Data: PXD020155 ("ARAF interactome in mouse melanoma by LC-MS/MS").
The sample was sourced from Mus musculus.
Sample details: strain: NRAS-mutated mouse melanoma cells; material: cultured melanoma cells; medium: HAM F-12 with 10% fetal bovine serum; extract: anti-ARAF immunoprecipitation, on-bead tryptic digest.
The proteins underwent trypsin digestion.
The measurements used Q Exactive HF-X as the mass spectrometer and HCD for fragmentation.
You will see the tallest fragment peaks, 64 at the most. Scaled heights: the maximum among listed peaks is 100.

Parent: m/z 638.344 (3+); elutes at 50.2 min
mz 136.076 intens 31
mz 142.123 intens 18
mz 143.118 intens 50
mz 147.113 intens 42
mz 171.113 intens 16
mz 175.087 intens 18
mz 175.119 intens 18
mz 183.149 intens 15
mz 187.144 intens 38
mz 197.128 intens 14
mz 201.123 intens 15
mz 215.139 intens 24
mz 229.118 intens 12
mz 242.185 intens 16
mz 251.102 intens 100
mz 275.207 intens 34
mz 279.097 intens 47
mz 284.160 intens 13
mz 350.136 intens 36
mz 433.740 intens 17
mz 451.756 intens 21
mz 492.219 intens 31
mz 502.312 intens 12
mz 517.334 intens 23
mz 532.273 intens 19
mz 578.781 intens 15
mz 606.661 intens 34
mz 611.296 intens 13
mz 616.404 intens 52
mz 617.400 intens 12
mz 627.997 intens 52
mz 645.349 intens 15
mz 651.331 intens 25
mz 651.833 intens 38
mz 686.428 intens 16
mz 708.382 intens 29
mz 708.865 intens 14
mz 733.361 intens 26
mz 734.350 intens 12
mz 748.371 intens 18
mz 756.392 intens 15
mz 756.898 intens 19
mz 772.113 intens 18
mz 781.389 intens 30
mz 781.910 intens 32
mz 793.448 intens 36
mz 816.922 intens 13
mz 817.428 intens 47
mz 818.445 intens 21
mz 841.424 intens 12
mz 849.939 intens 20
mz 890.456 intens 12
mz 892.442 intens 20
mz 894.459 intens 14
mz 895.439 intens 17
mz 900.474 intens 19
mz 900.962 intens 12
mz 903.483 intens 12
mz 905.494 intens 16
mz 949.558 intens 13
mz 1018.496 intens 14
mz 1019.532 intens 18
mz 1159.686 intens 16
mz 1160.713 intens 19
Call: LTSVHENLNSW[+15.9949]VELKK (confidence 75%)
Ions assigned: y1 147.113 | a2 187.144 | b2-H2O 197.128 | b2 215.139 | y2 275.207 | b3-H2O 284.160 | y4 517.334 | y5 616.404 | y12-NH3++ 748.371 | y12++ 756.898 | b7 781.389 | y14-NH3++ 841.424 | y14++ 849.939 | b8 894.459 | y15++ 900.474 | y7 905.494 | y8 1019.532